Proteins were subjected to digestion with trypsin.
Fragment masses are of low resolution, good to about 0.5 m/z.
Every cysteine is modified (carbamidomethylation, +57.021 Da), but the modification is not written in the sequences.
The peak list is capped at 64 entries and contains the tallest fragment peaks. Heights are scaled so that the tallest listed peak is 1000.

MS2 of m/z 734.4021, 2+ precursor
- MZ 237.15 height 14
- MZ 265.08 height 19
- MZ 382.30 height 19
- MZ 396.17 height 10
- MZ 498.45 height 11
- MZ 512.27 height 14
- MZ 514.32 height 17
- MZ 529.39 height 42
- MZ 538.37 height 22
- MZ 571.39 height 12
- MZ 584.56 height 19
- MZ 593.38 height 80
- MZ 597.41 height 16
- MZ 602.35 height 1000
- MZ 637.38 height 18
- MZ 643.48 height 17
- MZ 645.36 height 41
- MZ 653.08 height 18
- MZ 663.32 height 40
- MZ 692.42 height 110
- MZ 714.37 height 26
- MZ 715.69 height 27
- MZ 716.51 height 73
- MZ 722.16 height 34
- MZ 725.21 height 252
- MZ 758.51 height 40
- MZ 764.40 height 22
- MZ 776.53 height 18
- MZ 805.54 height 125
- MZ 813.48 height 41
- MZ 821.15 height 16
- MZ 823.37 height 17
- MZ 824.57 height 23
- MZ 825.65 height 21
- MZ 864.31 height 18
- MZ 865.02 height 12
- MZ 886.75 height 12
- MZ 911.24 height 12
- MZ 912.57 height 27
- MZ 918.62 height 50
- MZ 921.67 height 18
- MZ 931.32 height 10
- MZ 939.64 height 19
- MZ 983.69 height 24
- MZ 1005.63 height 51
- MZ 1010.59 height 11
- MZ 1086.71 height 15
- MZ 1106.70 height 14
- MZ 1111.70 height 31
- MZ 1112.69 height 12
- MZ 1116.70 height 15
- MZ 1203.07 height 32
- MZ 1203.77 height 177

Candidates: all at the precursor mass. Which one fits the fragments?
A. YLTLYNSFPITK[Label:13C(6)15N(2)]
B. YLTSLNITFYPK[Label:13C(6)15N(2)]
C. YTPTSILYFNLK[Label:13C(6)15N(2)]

Candidate C: YTPTSILYFNLK[Label:13C(6)15N(2)].

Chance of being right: 0.99
Assignments:
  382.30 y3 +NLK[Label:13C(6)15N(2)]
  529.39 y4 +F
  692.42 y5 +Y
  805.54 y6 +L
  918.62 y7 +I
  1005.63 y8 +S
  1203.77 y10 +PT
  602.35 y10^2+
  663.32 b6
  593.38 y10-H2O^2+
  645.36 b6-H2O
  758.51 b7-H2O
  725.21 precursor-H2O^2+